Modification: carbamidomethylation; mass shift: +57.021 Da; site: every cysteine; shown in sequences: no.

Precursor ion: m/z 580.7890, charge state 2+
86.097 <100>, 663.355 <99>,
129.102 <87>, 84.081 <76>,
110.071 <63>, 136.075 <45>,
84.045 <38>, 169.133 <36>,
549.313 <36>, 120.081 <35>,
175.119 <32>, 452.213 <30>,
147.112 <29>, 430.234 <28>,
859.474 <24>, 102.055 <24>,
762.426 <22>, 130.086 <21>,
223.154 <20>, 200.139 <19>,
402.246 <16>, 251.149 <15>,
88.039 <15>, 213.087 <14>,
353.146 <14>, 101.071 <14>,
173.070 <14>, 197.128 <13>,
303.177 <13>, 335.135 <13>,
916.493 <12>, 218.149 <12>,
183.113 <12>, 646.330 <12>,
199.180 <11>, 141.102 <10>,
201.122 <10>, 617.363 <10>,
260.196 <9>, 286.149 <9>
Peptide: HLEFMNEIK (prob. 0.90)
Mods: none; Formula: C52H81N13O15S; Theoretical neutral mass: 1159.5696 Da; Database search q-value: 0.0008; From protein: Kinesin light chain (MEDL_11661, A0A8S3QPN7); Location: 157-165; Species: Mytilus edulis; Neutral mass: 1159.563 Da; Residues the ladder does not order: H1-L2, E3-E7
Fragment matches:
- y1, 147.112
- y2, 260.196
- b2, 251.149
- y1-H2O, 129.102
- y1-NH3, 130.086
- a2, 223.154
- immonium E-H2O, 84.045
- immonium K-NH3, 84.081
- immonium L/I, 86.097
- immonium E, 102.055
- immonium H, 110.071
- immonium F, 120.081

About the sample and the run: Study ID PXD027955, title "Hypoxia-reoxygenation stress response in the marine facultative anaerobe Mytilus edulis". The sample comes from Mytilus edulis. Recorded for this sample: material: digestive gland mitochondria; extract: phosphoprotein enrichment; treatment: normoxic control. The enzyme used for digestion was trypsin. Mass spectrometer used: Q Exactive.